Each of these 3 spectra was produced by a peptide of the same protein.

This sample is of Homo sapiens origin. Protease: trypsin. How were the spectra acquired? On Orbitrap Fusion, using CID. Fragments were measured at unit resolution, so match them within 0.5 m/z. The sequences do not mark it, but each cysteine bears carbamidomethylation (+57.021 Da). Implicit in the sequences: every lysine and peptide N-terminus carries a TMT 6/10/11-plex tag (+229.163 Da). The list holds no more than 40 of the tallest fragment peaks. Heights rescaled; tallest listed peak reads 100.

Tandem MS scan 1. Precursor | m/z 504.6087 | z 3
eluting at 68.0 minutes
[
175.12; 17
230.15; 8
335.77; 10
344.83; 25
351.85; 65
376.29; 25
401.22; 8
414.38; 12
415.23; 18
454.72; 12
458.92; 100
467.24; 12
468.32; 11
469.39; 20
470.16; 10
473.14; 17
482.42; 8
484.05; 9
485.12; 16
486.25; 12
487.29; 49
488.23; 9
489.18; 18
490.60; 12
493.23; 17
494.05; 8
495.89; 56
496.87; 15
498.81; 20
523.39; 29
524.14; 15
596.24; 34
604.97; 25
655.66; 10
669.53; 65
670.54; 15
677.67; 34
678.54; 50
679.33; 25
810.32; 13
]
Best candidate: KDVDEYER
Probability correct: 99%
Explained peaks: {"y1": 175.12, "b2++": 351.85, "b3++": 401.22, "b4++": 458.92, "y3": 467.24, "precursor-H2O+++": 498.81, "b5++": 523.39, "y4": 596.24, "b6++": 604.97, "b7++": 669.53, "y6": 810.32}

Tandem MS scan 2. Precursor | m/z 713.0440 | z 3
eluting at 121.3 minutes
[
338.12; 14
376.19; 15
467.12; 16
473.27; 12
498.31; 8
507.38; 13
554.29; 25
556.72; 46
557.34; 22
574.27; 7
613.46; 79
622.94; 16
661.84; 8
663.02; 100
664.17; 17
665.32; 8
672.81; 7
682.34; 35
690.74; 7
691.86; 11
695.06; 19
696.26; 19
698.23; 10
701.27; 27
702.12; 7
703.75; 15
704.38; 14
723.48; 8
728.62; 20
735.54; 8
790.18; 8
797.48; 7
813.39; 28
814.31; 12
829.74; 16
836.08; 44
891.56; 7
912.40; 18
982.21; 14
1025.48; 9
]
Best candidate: ATAPVQSEVLVMQSEYR
Probability correct: 99%
Explained peaks: {"y2": 338.12, "y3": 467.12, "b3": 473.27, "b8-H2O++": 498.31, "b8++": 507.38, "y4": 554.29, "b9++": 556.72, "b10++": 613.46, "y11-H2O++": 661.84, "b11++": 663.02, "y5": 682.34, "b12++": 728.62, "b6": 797.48, "y6": 813.39, "y6 isotope": 814.31, "b14++": 836.08, "b15-H2O++": 891.56, "y7": 912.40, "b16++": 982.21, "y8": 1025.48}

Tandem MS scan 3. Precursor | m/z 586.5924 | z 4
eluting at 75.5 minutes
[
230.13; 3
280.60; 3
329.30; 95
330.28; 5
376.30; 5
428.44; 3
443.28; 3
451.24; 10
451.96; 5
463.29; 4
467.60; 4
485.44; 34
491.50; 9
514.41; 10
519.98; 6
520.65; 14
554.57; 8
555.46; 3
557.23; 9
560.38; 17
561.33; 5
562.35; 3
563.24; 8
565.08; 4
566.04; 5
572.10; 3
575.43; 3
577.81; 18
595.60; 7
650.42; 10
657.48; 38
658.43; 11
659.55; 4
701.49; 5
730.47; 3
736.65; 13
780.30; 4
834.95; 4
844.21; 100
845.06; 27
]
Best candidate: SQVKPDSVTASQPPSK
Probability correct: 99%
Explained peaks: {"y4++": 329.30, "y1": 376.30, "b4++": 451.24, "y2": 463.29, "b6++": 557.23, "y3": 560.38, "y3 isotope": 561.33, "b8++": 650.42, "y4": 657.48, "y4 isotope": 658.43, "b10++": 736.65, "b12++": 844.21}

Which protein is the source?
Msx2-interacting protein (SPEN, Q96T58).